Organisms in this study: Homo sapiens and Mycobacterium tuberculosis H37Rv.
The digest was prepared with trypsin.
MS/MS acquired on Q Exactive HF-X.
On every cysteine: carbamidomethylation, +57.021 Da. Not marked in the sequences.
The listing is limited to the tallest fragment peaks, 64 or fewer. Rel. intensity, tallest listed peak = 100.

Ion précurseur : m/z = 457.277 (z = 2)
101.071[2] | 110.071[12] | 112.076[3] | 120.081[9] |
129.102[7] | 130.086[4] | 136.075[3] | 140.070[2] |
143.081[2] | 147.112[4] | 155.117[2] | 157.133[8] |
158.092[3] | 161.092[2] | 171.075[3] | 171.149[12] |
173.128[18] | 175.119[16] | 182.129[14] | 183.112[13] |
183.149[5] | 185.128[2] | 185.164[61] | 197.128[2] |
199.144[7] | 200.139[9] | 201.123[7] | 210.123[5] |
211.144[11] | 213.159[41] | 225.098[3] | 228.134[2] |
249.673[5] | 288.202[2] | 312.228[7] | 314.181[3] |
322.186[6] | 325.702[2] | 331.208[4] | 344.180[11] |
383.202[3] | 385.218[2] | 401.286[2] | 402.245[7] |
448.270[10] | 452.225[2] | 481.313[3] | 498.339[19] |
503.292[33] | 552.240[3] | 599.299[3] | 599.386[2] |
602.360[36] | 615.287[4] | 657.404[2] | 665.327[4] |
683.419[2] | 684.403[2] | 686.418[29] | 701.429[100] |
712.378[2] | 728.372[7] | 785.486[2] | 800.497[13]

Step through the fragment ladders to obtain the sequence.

At charge 2+, a precursor m/z of 457.277 gives a neutral mass of 912.539 Da.

y ladder, read from the C-terminal end, beginning with water plus a proton (19.018):
y1 175.119: +156.101 = R
y2 288.202: +113.083 = L/I
y3 401.286: +113.084 = L/I
y4 498.339: +97.053 = P
y5 599.386: +101.047 = T
y6 686.418: +87.032 = S
y7 785.486: +99.068 = V
Subtracting the last y ion from MH+: 128.06 = Q

Result: QVSTPLLR, 912.539 Da (calculated). Telling L from I takes more than these masses.

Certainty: confident, 99%
Assignments:
* 101.071 = a1
* 158.092 = y1-17
* 175.119 = y1
* 200.139 = a2
* 210.123 = b2-18
* 228.134 = b2
* 249.673 = y4(2+)
* 288.202 = y2
* 401.286 = y3
* 448.270 = parent-18(2+)
* 481.313 = y4-17
* 498.339 = y4
* 599.386 = y5
* 686.418 = y6
* 785.486 = y7